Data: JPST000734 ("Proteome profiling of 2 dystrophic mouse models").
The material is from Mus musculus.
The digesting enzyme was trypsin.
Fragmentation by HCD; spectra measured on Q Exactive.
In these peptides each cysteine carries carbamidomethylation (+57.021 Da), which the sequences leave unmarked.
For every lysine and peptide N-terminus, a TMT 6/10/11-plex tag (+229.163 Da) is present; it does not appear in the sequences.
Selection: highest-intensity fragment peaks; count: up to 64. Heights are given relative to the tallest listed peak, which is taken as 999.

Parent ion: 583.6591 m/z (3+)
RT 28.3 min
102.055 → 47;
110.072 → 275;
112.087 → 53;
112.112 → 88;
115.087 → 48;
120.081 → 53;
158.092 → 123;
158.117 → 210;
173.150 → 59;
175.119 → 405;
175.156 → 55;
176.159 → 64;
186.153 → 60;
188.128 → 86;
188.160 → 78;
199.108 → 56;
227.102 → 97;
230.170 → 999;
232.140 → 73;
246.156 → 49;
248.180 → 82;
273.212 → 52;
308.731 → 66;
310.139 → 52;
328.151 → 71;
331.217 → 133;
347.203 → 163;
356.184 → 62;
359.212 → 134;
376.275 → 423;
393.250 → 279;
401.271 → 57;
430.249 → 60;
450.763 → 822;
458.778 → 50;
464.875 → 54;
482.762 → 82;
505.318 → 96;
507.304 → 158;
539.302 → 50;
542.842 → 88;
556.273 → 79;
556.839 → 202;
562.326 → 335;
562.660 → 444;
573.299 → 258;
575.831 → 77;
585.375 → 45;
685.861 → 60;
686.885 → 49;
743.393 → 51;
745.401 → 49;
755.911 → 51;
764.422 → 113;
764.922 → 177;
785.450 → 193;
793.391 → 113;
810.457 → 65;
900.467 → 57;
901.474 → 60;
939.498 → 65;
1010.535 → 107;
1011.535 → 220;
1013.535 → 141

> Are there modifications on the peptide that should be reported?
Yes, record oxidation on M1.

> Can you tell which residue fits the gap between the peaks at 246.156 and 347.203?
Observed difference: 101.047. Matching residue: threonine (T). Residue mass: 101.048.

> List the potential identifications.
M[+15.9949]KDDLVPETAR (0.99)

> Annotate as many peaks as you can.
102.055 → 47 imm. E;
110.072 → 275 unassigned;
112.087 → 53 imm. R-NH3;
112.112 → 88 unassigned;
115.087 → 48 unassigned;
120.081 → 53 unassigned;
158.092 → 123 y1-NH3;
158.117 → 210 unassigned;
173.150 → 59 unassigned;
175.119 → 405 y1;
175.156 → 55 unassigned;
176.159 → 64 unassigned;
186.153 → 60 unassigned;
188.128 → 86 unassigned;
188.160 → 78 unassigned;
199.108 → 56 unassigned;
227.102 → 97 unassigned;
230.170 → 999 cleaved tag;
232.140 → 73 unassigned;
246.156 → 49 y2;
248.180 → 82 unassigned;
273.212 → 52 unassigned;
308.731 → 66 unassigned;
310.139 → 52 unassigned;
328.151 → 71 unassigned;
331.217 → 133 unassigned;
347.203 → 163 y3;
356.184 → 62 unassigned;
359.212 → 134 unassigned;
376.275 → 423 unassigned;
393.250 → 279 unassigned;
401.271 → 57 unassigned;
430.249 → 60 unassigned;
450.763 → 822 unassigned;
458.778 → 50 unassigned;
464.875 → 54 unassigned;
482.762 → 82 b4^2;
505.318 → 96 unassigned;
507.304 → 158 unassigned;
539.302 → 50 b5^2;
542.842 → 88 unassigned;
556.273 → 79 y5-NH3;
556.839 → 202 unassigned;
562.326 → 335 precursor-CH4SO^3;
562.660 → 444 precursor-CH4SO^3 iso1;
573.299 → 258 y5;
575.831 → 77 unassigned;
585.375 → 45 unassigned;
685.861 → 60 unassigned;
686.885 → 49 y10^2;
743.393 → 51 unassigned;
745.401 → 49 unassigned;
755.911 → 51 unassigned;
764.422 → 113 unassigned;
764.922 → 177 unassigned;
785.450 → 193 y7;
793.391 → 113 unassigned;
810.457 → 65 unassigned;
900.467 → 57 unassigned;
901.474 → 60 unassigned;
939.498 → 65 unassigned;
1010.535 → 107 unassigned;
1011.535 → 220 unassigned;
1013.535 → 141 unassigned

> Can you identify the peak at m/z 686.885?
Ion: y10^2. m/z: 686.885. Corresponds to the last 10 residues (KDDLVPETAR), charge 2+.

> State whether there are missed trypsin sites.
Number missed: 1, directly after K2.